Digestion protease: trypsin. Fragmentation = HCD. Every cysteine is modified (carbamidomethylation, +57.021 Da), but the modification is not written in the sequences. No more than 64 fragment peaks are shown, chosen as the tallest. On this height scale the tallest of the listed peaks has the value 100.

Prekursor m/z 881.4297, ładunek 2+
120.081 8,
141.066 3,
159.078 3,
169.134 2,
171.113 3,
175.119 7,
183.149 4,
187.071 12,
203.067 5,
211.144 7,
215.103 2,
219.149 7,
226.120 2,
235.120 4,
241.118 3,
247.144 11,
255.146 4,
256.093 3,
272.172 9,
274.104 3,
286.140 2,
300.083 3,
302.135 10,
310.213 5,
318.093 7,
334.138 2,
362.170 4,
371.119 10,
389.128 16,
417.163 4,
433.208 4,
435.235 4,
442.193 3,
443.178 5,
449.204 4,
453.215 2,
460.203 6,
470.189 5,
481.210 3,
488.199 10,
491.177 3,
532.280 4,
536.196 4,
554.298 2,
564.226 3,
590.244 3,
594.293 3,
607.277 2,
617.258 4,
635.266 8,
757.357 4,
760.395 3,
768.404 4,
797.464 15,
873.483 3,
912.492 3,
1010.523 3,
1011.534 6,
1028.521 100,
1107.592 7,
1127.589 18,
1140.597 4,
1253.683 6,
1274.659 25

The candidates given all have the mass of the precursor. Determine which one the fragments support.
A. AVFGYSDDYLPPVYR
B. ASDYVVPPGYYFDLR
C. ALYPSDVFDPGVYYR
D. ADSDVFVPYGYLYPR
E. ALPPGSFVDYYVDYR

Option D: ADSDVFVPYGYLYPR. Ion types: b and y; matched: 2 for A, 3 for B, 2 for C, 12 for D and 2 for E.

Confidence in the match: 99%
Assignments: 1028.521 (y8), 1274.659 (y10), 1127.589 (y9), 389.128 (b4), 187.071 (b2), 247.144 (VF internal), 371.119 (b4-H2O), 302.135 (SDV internal), 488.199 (b5), 272.172 (y2), 635.266 (b6), 120.081 (imm(F)), 318.093 (DSD internal), 175.119 (y1), 219.149 (VF-CO internal), 460.203 (a5), 203.067 (DS internal), 470.189 (b5-H2O), 417.163 (DSDV internal), 757.357 (PYGYLY internal), 362.170 (DVF internal), 449.204 (SDVF internal), 768.404 (y6), 435.235 (y3), 617.258 (b6-H2O), 255.146 (y2-NH3), 594.293 (PYGYL internal), 300.083 (DSD-H2O internal), 274.104 (b3), 481.210 (PYGY internal), 256.093 (b3-H2O), 159.078 (a2), 215.103 (DV internal)